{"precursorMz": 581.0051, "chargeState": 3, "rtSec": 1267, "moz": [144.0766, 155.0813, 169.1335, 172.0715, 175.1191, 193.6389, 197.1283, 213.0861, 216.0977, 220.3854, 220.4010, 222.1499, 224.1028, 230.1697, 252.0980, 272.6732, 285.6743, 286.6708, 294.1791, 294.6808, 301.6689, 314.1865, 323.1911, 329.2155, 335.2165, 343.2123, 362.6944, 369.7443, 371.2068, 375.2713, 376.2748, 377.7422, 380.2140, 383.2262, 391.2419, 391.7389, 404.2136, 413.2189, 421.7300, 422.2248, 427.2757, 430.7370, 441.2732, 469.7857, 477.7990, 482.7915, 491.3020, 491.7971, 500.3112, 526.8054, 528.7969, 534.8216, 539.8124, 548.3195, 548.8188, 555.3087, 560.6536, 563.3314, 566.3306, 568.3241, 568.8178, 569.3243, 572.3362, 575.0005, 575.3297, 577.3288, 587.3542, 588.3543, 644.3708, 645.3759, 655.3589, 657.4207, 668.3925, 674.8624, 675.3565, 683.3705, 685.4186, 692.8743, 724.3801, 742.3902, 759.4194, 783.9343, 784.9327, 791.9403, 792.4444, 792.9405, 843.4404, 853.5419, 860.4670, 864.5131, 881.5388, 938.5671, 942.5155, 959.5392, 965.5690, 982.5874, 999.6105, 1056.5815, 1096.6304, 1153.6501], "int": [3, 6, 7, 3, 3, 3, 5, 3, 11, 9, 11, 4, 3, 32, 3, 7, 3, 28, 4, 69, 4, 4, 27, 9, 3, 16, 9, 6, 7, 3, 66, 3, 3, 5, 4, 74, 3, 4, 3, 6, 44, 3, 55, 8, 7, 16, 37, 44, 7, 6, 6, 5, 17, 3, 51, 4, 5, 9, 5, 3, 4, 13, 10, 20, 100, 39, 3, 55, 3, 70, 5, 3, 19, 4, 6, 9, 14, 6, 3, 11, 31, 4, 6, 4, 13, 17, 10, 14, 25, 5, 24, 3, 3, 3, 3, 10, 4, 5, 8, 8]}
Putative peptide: [+229.1629]-RGELPVTNGPDK[+229.1629] (0.99)
PTMs: a TMT 6/10/11-plex tag on the N-terminus and a TMT 6/10/11-plex tag on K12
Elemental formula: C70[13C]8H131N19[15N]2O23
Calculated monoisotopic mass: 1739.9936 Da
Explained intensity: 80%
Bonds covered: 11 of 11
Source protein: Dinitrogenase iron-molybdenum cofactor biosynthesis protein (DQK91_17270, A0A6P1ZC03)
Ion assignments:
144.08  internal NG-CO
155.08  internal GP
169.13  internal PV-CO
172.07  internal NG
193.64  b1++
197.13  internal PV
213.09  internal PD
216.10  internal TN
222.15  b2++
230.17  intact tag
285.67  y3-H2O++
286.67  b3++
294.68  y3++
314.19  y4-H2O++
323.19  y4++
343.21  b4++
371.21  y5-H2O++
376.27  y1
380.21  y5++
383.23  b5-NH3++
391.74  b5++
421.73  y6-H2O++
422.22  y6-NH3++
430.74  y6++
441.27  b6++
482.79  b7-H2O++
491.30  y2
491.80  b7++
528.80  y8++
539.81  b8-H2O++
548.82  b8++
555.31  b3-NH3
568.32  b9-H2O++
568.82  b9-NH3++
572.34  b3
575.00  precursor-H2O+++
575.33  precursor-NH3+++
577.33  b9++
588.35  y3
645.38  y4
657.42  a4
668.39  b4-NH3
683.37  b11++
685.42  b4
742.39  y5-NH3
759.42  y5
843.44  y6-NH3
853.54  a6
860.47  y6
864.51  b6-NH3
881.54  b6
942.52  y7-NH3
959.54  y7
965.57  b7-NH3
982.59  b7
1056.58  y8
1096.63  b8
1153.65  b9

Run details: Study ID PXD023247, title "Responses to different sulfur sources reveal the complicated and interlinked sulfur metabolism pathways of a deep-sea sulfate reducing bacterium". The sample was obtained from Oceanidesulfovibrio marinus. Proteolysis: trypsin. The peptide ions were fragmented by HCD; the mass spectrometer was Q Exactive Plus.